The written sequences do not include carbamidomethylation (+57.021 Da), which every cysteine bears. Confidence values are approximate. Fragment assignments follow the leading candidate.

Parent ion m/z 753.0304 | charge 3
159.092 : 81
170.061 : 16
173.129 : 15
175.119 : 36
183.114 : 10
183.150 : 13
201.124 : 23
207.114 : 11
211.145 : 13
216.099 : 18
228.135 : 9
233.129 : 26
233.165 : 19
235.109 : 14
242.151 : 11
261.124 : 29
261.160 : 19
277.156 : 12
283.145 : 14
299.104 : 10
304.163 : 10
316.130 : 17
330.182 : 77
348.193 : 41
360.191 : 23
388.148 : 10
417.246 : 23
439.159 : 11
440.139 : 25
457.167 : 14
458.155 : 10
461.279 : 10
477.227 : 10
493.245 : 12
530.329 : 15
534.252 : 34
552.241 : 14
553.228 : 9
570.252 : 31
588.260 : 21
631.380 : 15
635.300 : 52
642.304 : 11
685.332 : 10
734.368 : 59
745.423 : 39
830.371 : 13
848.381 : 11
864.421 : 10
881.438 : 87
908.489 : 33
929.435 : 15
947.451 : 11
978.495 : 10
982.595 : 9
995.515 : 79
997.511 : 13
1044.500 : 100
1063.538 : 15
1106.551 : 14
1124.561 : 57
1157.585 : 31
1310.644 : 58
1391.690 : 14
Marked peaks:
ion	m/z
y1	175.119
y2	304.163
y3	417.246
y4	530.329
y5	631.380
y6	745.423
y7	908.489
y8	995.515
y9	1124.561
y10	1310.644
b2	216.099
b4	388.148
b6	588.260
b8	848.381
b9	947.451
y8-NH3	978.495
y9-H2O	1106.551
y11-H2O	1391.690
b5-H2O	457.167
b5-NH3	458.155
b6-H2O	570.252
b8-H2O	830.371
b9-H2O	929.435
int IP-CO	183.150
int IP	211.145
int PY-CO	233.129
int PY	261.124
int WE	316.130
int PYV	360.191
imm(W)	159.092
Potential peptides:
* QSDGSIPYVWESYNTILER	secure, 99%
Calculated mass: 2256.0699 Da
Mass error: -0.2 ppm
Explained intensity: 48%
Cleavages seen: 14 of 18
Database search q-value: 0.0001
Apparently also in the isolation window: LSFLYFVTGNTDK (2+), giving b2 201.124, b3 348.193, b4 461.279, y5 534.252, y6 635.300, y7 734.368, y8 881.438, y9 1044.500, y10 1157.585

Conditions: The protein sample was treated with trypsin for digestion. Fragmentation by HCD.